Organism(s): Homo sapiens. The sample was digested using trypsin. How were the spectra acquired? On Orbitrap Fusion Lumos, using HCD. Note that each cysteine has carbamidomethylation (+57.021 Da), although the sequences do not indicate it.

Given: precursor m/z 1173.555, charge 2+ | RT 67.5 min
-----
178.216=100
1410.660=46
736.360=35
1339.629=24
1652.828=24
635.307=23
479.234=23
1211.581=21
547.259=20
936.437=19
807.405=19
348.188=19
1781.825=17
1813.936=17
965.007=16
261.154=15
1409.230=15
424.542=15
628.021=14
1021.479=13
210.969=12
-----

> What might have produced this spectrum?
TTGASFEK(gg)AQQEFATGVMSNK
Assignment confidence: 99%

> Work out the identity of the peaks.
261.154 -> y2, 348.188 -> y3, 479.234 -> y4, 547.259 -> b6-H2O, 635.307 -> y6, 736.360 -> y7, 807.405 -> y8, 936.437 -> b8, 1211.581 -> y11, 1339.629 -> y12, 1410.660 -> y13, 1652.828 -> y14, 1781.825 -> y15

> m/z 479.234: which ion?
At m/z 479.234: y4, corresponding to the last 4 residues (MSNK), charge 1+.

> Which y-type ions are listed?
y2, y3, y4, y6, y7, y8, y11, y12, y13, y14 and y15.

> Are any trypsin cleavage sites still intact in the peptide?
Missed sites: 0.

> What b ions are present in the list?
b8.